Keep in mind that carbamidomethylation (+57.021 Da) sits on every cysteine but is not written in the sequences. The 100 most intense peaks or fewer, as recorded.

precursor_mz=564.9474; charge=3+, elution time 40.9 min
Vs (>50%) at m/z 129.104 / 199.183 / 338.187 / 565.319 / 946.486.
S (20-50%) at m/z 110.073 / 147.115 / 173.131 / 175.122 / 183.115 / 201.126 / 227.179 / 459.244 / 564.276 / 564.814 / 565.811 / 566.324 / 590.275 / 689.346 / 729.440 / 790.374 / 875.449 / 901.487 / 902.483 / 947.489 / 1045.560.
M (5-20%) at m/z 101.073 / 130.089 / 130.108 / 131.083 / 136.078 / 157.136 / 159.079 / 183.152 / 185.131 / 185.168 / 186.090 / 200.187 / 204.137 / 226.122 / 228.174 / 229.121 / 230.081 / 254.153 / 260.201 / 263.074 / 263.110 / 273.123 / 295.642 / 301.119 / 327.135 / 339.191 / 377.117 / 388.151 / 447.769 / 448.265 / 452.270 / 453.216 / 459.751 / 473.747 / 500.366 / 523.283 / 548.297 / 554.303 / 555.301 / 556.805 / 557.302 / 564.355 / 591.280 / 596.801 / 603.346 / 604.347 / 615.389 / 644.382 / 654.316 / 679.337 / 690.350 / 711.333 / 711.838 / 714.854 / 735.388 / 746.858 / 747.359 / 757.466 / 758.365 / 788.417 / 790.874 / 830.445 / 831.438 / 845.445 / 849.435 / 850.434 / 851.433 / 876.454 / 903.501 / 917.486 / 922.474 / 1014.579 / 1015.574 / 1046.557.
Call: ISANDM(+15.99)VASVVHDYR
Conf.: 0.99
Modified residues: oxidation on M6; Precursor error: +15.7 ppm; Bonds covered: 14 of 14; Protein match: DNA starvation/stationary phase protection protein (MX635_09865, A0AAW8RF10); Taxon: Carnobacterium divergens; Precursor neutral mass: 1691.820 Da; Stretches of unproven order: none
Explained peaks:
338.19  y2
946.49  y8
875.45  y7
201.13  b2
173.13  a2
689.35  y5
590.28  y4
183.12  b2-H2O
947.49  y8 isotope
175.12  y1
790.37  y14++
1045.56  y9
110.07  immonium H
453.22  y3
788.42  y6
876.45  y7 isotope
473.75  y8++
790.87  y14++ isotope
746.86  y13++
263.07  int(DM(+15.99))
254.15  b3-H2O
377.12  int(NDM(+15.99))
339.19  y2 isotope
654.32  y11++
523.28  y9++
596.80  y10++
690.35  y5 isotope
136.08  immonium Y
159.08  int(SA)
591.28  y4 isotope
186.09  int(AN)
711.33  y12++
131.08  int(SA-CO)
714.85  y13-CH4SO++
747.36  y13++ isotope
1046.56  y9 isotope
295.64  y4++
230.08  int(ND)
388.15  int(SAND)
301.12  int(AND)
711.84  y12++ isotope
273.12  int(SAN)
679.34  y12-CH4SO++

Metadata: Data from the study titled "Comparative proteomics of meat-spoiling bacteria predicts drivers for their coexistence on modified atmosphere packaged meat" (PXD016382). Sample details: material: bacterial cells; medium: meat simulation medium; time: exponential growth phase. Cleaved with trypsin. Acquisition details: instrument Q Exactive HF-X, fragmentation HCD.